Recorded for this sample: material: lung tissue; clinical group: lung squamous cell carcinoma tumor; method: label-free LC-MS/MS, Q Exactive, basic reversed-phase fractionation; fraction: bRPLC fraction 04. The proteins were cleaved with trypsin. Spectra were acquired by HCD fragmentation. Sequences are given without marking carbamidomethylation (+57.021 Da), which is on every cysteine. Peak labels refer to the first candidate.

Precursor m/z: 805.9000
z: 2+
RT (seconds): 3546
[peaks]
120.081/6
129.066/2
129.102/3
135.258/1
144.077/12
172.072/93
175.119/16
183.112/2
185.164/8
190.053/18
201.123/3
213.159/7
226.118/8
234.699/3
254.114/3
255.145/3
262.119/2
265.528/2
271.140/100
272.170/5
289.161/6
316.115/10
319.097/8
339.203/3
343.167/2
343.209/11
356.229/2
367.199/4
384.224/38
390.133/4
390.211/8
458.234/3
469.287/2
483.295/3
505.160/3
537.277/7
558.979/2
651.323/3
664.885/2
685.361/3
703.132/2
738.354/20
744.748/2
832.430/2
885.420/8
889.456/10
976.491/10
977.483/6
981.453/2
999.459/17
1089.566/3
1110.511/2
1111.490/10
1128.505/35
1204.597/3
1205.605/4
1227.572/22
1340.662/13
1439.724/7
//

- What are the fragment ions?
  - y1 +R, 175.119
- y2 +N, 289.161
- y3 +T, 390.211
- y4 +F, 537.277
- y5 +N, 651.323
- y6 +S, 738.354
- y7 +F, 885.420
- y8 +N, 999.459
- y9 +E, 1128.505
- y10 +V, 1227.572
- y11 +L, 1340.662
- y12 +V, 1439.724
- b1 +(carb)-Q, 172.072
- b2 +V, 271.140
- b3 +L, 384.224
- b4 +V, 483.295
- y8-H2O, 981.453
- y9-NH3, 1111.490
- b2-NH3, 254.114
- b3-NH3, 367.199
- a1, 144.077
- a3, 356.229
- VL-CO internal, 185.164
- VL internal, 213.159
- NF internal, 262.119
- F immonium, 120.081

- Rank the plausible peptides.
  (carb)-QVLVENFSNFTNR
Confidence: almost certain